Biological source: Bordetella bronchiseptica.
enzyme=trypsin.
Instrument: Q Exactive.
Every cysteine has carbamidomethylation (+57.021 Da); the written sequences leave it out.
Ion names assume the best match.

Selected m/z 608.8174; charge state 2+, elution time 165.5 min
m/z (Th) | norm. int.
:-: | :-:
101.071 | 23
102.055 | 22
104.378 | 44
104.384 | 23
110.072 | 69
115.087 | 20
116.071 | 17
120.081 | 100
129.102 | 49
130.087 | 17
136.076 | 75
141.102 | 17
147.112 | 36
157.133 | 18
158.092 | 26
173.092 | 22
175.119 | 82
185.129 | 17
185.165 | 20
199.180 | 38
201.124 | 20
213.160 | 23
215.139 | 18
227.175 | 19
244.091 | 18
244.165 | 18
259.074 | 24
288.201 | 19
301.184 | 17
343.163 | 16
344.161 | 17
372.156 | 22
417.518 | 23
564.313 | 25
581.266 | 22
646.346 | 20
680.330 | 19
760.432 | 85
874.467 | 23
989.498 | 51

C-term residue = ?
R (arginine).

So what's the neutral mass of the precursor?
By the relation M = (m/z − 1.00728) × 2, M is 1215.620 Da.

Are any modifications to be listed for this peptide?
Negative.

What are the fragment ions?
a2 (101.071), immonium E (102.055), immonium F (120.081), y1-NH3 (158.092), y1 (175.119), y2 (288.201), b4 (343.163), y4 (564.313), y5-NH3 (646.346), y6 (760.432), y7 (874.467), y8 (989.498)

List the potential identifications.
AGVDNPVEFLR
How sure: 99%